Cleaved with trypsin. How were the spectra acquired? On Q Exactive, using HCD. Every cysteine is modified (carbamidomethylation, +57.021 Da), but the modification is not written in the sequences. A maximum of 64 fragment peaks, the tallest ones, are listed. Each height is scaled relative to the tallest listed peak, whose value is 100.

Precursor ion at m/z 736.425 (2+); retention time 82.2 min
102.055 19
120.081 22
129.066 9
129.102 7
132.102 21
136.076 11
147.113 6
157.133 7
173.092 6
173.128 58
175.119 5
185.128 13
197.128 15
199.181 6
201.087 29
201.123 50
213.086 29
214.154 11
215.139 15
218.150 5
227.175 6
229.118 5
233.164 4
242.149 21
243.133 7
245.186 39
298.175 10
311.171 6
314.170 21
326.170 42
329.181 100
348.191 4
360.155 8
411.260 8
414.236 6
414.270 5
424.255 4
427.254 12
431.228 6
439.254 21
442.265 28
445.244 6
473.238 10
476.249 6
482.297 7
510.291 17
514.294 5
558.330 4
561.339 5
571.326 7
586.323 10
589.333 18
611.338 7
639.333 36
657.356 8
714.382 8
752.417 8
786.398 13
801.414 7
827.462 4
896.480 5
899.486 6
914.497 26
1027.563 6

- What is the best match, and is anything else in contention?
    SLQIFPDILAEIL	firm, 99%

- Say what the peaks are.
  imm(E)	102.06
imm(F)	120.08
y1	132.10
internal LA-CO	157.13
internal AE-CO	173.09
a2	173.13
internal LA	185.13
internal AE	201.09
b2	201.12
internal PD	213.09
internal LQ-CO	214.15
internal EI-CO	215.14
y2-H2O	227.18
internal DI	229.12
internal LQ	242.15
internal EI	243.13
y2	245.19
b3-H2O	311.17
internal LAE	314.17
internal PDI	326.17
b3	329.18
internal FPD	360.16
a4	414.27
b4-H2O	424.26
y4-H2O	427.25
internal PDIL	439.25
b4	442.27
internal IFPD	473.24
internal PDILA	510.29
a5	561.34
b5-H2O	571.33
b5	589.33
internal PDILAE	639.33
b7	801.41
b8-H2O	896.48
b8	914.50

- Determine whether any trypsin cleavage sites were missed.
  None.

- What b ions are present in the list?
  b2, b3, b4, b5, b7 and b8.

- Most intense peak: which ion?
  The signal at m/z 329.181 is annotated b3: the first 3 residues (SLQ), charge 1+.